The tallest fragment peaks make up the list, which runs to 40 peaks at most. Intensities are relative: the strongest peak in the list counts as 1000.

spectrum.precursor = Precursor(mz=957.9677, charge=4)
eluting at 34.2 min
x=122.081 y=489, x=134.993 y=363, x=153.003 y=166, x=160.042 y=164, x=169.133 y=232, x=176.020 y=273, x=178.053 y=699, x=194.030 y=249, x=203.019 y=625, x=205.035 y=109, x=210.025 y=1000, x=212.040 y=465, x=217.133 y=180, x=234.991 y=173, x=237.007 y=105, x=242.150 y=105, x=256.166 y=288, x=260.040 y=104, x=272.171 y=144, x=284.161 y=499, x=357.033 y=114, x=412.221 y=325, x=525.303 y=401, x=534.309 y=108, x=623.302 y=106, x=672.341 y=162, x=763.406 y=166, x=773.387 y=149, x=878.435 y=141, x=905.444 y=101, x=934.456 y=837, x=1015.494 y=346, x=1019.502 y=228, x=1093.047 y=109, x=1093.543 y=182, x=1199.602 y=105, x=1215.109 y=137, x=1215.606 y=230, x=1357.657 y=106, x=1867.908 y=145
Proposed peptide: (+42.01)-AGLQLM(+15.99)TPASSPMGPFFGLPWQQEAIHDNIYTPR
Chance of being right: 90%
Chemical formula: C174H258N44O50S2 | Monoisotopic mass: 3827.8440 Da | Precursor error: -0.6 ppm | Explained intensity: 47% | Bonds covered: 15 of 33 | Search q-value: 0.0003 | Source protein: Endoribonuclease Dicer (Dicer1, Q8R418) | Protein positions: 12-45 | Order not fixed by the main ion series: A1-L3, P8-S11, P12-G14, P15-F16, G18-L19, P20-E24, A25-I26, N29-T32, P33-R34
Annotation: 272.171 y2 | 763.406 y6 | 878.435 y7 | 1015.494 y8 | 1199.602 y10 | 1867.908 y15 | 934.456 y15^2 | 623.302 y15^3 | 1019.502 y17^2 | 1093.047 y18^2 | 1215.109 y20^2 | 1357.657 y23^2 | 905.444 y23^3 | 284.161 b3 | 412.221 b4 | 525.303 b5 | 672.341 b6 | 773.387 b7 | 256.166 a3 | 242.150 int(LQ) | 1093.543 y18^2 M+1 | 1215.606 y20^2 M+1

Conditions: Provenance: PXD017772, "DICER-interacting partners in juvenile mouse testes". The specimen is from Mus musculus. Sample conditions: material: testis lysate; time: 17-18 days postpartum; treatment: anti-DICER immunoprecipitation; extract: immunoprecipitate, on-bead trypsin digest. Protease used: trypsin. Fragmentation was carried out by HCD, with Q Exactive HF-X as the instrument.